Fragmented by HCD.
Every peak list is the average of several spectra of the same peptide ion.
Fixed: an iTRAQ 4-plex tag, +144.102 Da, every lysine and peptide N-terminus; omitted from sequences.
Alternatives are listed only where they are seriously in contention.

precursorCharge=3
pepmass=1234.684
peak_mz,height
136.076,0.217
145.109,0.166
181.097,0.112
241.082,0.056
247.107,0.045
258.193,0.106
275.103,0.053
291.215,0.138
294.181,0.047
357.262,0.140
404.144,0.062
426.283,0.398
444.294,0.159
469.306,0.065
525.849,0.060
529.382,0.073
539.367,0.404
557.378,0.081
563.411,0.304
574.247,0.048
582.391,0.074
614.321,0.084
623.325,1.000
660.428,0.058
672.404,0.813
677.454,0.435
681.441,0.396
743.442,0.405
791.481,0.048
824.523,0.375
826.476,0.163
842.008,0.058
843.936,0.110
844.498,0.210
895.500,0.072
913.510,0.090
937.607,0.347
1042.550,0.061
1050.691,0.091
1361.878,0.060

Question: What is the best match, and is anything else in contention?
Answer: LVSIDATSENALAQEYGITGYPTLILFNKK (99%)

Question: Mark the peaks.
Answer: 136.076 -> immonium Y, 145.109 -> cleaved tag, 258.193 -> b(1), 291.215 -> y(1), 357.262 -> b(2), 426.283 -> b(3)-H2O, 444.294 -> b(3), 469.306 -> y(5)++, 525.849 -> y(6)++, 529.382 -> a(4), 539.367 -> b(4)-H2O, 557.378 -> b(4), 563.411 -> y(2), 582.391 -> y(7)++, 660.428 -> y(3)-NH3, 672.404 -> b(5), 677.454 -> y(3), 681.441 -> y(9)++, 743.442 -> b(6), 791.481 -> y(11)++, 824.523 -> y(4), 826.476 -> b(7)-H2O, 842.008 -> y(12)++, 913.510 -> b(8)-H2O, 937.607 -> y(5), 1042.550 -> b(9)-H2O, 1050.691 -> y(6), 1361.878 -> y(9)

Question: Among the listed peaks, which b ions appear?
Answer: b1, b2, b3, b4, b5 and b6.

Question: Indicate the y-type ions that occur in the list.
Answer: y1, y2, y3, y4, y5, y6, y7, y9, y11 and y12.